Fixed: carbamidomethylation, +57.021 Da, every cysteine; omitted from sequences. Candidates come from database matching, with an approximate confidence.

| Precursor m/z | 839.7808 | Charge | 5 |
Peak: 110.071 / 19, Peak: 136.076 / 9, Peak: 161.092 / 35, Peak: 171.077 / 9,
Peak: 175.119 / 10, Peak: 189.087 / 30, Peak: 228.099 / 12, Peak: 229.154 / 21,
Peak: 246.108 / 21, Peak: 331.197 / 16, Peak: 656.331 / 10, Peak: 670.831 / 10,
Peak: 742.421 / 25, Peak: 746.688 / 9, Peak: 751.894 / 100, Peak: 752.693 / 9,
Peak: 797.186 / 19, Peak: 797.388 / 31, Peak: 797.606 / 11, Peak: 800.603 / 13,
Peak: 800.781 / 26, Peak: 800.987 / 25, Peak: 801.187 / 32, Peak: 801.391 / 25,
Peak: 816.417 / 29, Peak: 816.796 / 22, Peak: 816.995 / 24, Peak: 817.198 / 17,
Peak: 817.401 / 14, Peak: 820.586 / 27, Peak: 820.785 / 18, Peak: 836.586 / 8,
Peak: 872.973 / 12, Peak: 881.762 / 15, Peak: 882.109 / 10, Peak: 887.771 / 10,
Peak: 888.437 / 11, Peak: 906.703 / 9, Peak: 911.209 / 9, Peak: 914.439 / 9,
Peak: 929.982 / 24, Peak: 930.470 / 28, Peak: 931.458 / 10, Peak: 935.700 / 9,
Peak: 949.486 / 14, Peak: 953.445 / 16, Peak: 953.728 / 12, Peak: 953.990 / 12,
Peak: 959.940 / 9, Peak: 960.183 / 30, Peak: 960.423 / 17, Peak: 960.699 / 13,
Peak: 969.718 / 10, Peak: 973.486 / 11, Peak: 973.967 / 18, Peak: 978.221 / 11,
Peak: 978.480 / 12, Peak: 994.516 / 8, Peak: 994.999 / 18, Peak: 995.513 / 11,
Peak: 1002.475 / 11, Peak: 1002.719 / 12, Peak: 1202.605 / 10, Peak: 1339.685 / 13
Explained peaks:
| m/z | ion |
|---|---|
| 175.119 | y_1+ |
| 751.894 | y_13++ |
| 816.417 | y_14++ |
| 929.982 | y_16++ |
| 189.087 | b_2+ |
| 246.108 | b_3+ |
| 171.077 | b_2-H2O+ |
| 228.099 | b_3-H2O+ |
| 161.092 | a_2+ |
| 110.071 | immonium H |
Matches:
1) TSGIGDS[+79.9663]RPPS[+79.9663]FHPNVSSSHENLEPETETESVVSLRR (5%)
2) TSGIGDS[+79.9663]RPPSFHPNVSS[+79.9663]SHENLEPETETESVVSLRR (5%)
3) TSGIGDS[+79.9663]RPPSFHPNVS[+79.9663]SSHENLEPETETESVVSLRR (5%)
4) TSGIGDS[+79.9663]RPPSFHPNVSSS[+79.9663]HENLEPETETESVVSLRR (5%)
Too few site-determining ions to place the modification firmly.
Precursor neutral mass: 4193.868 Da

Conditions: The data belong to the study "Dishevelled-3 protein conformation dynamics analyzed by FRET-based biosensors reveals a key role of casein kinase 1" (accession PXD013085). The biological source of the sample is Homo sapiens. The sample: strain: HEK293; material: immunoprecipitated FLAG-DVL3 gel band from cells; genotype: FLAG-DVL3 overexpression; extract: TiO2 phosphopeptide enrichment; method: nanoLC-MS/MS DDA HCD, 65 min gradient. The digestion used trypsin. The spectra were recorded with HCD fragmentation.